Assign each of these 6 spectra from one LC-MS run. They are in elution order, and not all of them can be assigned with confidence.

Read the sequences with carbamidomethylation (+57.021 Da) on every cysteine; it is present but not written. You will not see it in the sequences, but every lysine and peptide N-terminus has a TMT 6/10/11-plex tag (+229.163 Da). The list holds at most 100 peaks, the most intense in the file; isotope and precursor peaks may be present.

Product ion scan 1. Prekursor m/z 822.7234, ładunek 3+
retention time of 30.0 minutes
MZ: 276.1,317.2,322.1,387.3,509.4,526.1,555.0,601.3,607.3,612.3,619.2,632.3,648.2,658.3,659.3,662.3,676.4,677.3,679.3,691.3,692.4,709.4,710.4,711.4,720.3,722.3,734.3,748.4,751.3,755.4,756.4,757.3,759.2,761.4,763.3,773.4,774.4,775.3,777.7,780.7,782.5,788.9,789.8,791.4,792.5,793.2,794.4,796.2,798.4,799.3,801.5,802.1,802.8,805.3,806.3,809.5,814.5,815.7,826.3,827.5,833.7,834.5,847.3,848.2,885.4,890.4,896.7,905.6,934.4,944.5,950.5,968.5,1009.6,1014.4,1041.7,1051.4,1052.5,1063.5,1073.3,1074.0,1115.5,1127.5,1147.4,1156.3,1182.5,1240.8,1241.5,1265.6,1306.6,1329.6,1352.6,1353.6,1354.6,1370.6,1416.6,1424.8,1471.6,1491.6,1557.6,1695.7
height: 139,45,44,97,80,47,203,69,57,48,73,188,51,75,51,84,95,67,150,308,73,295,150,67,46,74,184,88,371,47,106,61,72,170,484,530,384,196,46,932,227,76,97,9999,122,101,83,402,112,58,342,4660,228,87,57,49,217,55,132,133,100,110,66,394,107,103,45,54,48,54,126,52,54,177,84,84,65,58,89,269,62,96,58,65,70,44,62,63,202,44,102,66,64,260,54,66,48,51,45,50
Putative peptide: ENQGPAPQGMIM(+15.99)GHPPQEM(+15.99)R
Estimated probability: 45%
Alternative assignments: ENQGPAPQGM(+15.99)IMGHPPQEM(+15.99)R (prob. 10%)
The doubt is over which residue is modified.
Fragment matches, taking the likeliest candidate: b9++ (555.0), y13-H2O++ (763.3), y6 (773.4)

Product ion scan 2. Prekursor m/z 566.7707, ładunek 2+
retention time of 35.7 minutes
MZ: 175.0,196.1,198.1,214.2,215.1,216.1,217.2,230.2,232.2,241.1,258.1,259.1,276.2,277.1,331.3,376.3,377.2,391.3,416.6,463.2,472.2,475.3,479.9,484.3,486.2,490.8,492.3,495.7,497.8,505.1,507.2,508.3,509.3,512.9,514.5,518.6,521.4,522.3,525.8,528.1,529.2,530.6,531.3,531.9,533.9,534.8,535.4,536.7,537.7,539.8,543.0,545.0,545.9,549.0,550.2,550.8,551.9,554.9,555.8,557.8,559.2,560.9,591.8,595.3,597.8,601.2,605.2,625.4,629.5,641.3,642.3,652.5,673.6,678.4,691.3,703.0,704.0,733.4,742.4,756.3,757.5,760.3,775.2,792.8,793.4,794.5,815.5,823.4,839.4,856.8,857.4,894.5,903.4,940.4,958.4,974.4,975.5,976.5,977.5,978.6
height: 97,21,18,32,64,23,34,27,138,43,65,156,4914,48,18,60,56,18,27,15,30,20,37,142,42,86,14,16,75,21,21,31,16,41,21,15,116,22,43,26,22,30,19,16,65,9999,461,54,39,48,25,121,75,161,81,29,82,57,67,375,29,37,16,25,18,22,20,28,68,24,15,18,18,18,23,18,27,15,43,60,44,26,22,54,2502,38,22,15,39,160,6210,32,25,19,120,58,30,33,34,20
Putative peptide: M(+15.99)MSFDTR
Estimated probability: 50%
Alternative assignments: MM(+15.99)SFDTR (prob. 40%)
The doubt is over which residue is modified.
Fragment matches, taking the likeliest candidate: y2 (276.2), precursor-H2O++ (557.8), b5 (857.4)

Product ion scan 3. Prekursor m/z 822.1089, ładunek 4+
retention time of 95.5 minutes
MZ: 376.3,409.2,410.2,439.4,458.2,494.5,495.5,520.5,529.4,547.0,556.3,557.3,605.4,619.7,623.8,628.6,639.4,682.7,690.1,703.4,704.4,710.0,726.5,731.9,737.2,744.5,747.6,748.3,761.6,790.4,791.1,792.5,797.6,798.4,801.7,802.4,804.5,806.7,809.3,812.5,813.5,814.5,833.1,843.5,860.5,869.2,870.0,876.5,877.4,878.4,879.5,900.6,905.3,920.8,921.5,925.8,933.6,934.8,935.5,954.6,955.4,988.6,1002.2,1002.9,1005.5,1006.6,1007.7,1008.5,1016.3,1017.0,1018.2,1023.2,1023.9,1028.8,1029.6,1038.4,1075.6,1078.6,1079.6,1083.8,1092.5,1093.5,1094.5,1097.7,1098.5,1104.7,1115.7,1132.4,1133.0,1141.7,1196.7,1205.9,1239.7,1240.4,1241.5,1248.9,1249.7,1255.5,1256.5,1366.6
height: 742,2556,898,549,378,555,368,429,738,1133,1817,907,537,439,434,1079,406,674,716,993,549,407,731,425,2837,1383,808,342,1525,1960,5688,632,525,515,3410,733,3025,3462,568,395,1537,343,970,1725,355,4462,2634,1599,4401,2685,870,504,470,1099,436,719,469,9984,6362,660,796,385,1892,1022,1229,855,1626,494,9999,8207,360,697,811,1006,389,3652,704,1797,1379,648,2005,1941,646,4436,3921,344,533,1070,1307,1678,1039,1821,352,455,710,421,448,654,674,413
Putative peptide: FVEGVDSDYHDENMYYSQSSM(+15.99)FPHR
Estimated probability: 99%
Modified residues: oxidation on M21
Monoisotopic mass: 3284.4018 Da
Precursor mass error: +1.4 ppm
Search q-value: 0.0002
Fragment matches: y3 (409.2), y3 M+1 (410.2), y9++ (547.0), y4 (556.3), b3 (605.4), y5 (703.4), y5 M+1 (704.4), b11++ (747.6), b5 (761.6), y6 (790.4), b13++ (869.2), b6 (876.5), y7 (877.4), y7 M+1 (878.4), b14++ (934.8), y8 (1005.5), y8 M+1 (1006.6), b15++ (1016.3), b8 (1078.6), b8 M+1 (1079.6), y9 (1092.5), b16++ (1097.7), y19++ (1205.9), b9 (1241.5)

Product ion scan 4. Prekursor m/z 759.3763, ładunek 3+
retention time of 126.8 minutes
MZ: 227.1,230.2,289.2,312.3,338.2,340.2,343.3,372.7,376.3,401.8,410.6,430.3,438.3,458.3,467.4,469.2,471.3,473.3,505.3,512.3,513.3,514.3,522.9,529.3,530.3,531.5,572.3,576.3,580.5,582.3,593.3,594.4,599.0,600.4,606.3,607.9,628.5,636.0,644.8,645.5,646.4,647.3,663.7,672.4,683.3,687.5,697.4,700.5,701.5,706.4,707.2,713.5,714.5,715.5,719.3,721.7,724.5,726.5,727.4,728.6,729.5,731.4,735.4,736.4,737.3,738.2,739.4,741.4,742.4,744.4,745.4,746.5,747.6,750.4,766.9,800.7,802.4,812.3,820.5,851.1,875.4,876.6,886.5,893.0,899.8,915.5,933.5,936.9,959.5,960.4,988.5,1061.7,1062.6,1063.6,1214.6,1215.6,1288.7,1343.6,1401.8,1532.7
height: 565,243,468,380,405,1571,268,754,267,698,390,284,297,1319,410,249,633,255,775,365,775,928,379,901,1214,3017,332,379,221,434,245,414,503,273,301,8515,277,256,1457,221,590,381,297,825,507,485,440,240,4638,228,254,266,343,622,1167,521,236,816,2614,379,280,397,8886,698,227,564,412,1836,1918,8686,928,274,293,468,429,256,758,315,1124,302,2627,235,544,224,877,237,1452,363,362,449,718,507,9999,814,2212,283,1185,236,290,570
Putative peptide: DM(+15.99)NLTLEPEIMPAATDNR
Estimated probability: 99%
Modified residues: oxidation on M2
Monoisotopic mass: 2275.1027 Da
Precursor mass error: +1.9 ppm
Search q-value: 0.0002
Fragment matches: y2 (289.2), y7++ (372.7), y4 (505.3), y5 (576.3), b3 (606.3), y11++ (607.9), b9++ (644.8), y12++ (672.4), b10++ (701.5), b4 (719.3), y7-NH3 (727.4), y7-NH3 M+1 (728.6), y7 (744.4), y7 M+1 (745.4), b11++ (766.9), b5-H2O (802.4), b5 (820.5), b13++ (851.1), y8 (875.4), y8 M+1 (876.6), b14++ (886.5), y16++ (893.0), b6-H2O (915.5), b6 (933.5), y9 (988.5), b7 (1062.6), b7 M+1 (1063.6), y11 (1214.6), y11 M+1 (1215.6), b9 (1288.7), y12 (1343.6), b10 (1401.8), b11 (1532.7)

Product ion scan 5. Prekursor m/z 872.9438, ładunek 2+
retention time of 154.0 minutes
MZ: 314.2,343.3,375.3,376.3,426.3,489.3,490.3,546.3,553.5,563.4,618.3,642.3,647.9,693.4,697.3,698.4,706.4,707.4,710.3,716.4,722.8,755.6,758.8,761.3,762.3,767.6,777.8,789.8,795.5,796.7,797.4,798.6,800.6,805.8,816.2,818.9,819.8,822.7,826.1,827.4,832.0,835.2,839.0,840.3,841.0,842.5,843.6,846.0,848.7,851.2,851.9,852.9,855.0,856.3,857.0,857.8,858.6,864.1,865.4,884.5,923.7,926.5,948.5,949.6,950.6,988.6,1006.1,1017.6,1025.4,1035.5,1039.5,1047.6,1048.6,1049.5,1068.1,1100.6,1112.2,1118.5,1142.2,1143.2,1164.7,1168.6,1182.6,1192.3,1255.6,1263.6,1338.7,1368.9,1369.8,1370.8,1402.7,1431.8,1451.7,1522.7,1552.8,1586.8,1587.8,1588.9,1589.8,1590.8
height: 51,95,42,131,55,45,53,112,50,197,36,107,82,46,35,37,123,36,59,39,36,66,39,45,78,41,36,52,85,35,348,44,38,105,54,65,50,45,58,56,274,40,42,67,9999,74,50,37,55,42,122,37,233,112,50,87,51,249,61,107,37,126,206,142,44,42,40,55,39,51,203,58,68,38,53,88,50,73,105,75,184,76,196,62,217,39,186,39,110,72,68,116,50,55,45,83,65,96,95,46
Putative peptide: LM(+15.99)SELESFPGSFR
Estimated probability: 90%
Modified residues: oxidation on M2
Monoisotopic mass: 1743.8705 Da
Precursor mass error: +1.5 ppm
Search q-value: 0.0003
Fragment matches: y7 (797.4), y7 M+1 (798.6), precursor-H2O++ (864.1), b6 (948.5), b6 M+1 (949.6), y9 (1039.5), y11 (1255.6)

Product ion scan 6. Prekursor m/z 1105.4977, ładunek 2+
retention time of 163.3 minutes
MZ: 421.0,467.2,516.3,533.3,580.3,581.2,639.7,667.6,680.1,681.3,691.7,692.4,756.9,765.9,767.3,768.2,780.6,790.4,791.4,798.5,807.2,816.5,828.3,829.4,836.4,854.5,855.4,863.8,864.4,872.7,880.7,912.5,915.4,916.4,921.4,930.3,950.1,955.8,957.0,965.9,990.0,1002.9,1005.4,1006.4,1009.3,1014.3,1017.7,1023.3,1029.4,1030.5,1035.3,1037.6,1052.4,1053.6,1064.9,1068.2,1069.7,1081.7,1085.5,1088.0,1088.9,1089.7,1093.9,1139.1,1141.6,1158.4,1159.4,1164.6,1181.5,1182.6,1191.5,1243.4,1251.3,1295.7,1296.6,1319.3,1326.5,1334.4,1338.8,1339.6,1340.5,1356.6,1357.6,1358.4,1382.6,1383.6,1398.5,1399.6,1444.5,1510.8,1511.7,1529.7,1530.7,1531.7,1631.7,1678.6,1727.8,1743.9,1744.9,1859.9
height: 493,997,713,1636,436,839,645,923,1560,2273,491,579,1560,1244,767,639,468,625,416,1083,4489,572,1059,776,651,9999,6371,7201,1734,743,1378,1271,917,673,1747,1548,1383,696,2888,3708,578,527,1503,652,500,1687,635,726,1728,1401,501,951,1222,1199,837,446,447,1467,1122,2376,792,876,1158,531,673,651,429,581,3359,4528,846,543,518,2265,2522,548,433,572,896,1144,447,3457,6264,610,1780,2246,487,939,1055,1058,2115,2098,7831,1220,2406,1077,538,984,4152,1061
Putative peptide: M(+15.99)GVM(+15.99)SSPTENSFTLDADF
Estimated probability: 99%
Modified residues: oxidation on M1 and oxidation on M4
Monoisotopic mass: 2208.9758 Da
Precursor mass error: +2.3 ppm
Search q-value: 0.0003
Fragment matches: y4 (467.2), b3-NH3 (516.3), b3 (533.3), y5 (580.3), y6 (681.3), b5 (767.3), y7 (828.3), b6-H2O (836.4), b6 (854.5), b6 M+1 (855.4), y8 (915.4), y8 M+1 (916.4), y9 (1029.4), y9 M+1 (1030.5), b8 (1052.4), y10 (1158.4), y10 M+1 (1159.4), b9-NH3 (1164.6), b9 (1181.5), b10 (1295.7), y12-NH3 (1339.6), y12-NH3 M+1 (1340.5), y12 (1356.6), b11 (1382.6), b12-H2O (1511.7), b12 (1529.7), y14 (1530.7), y14 M+1 (1531.7), b14 (1743.9)

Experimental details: Sample organism: Homo sapiens. The digest was prepared with trypsin. MS2 spectra: CID, acquired on Orbitrap Fusion Lumos. MS2 resolution: low (0.5 m/z tolerance).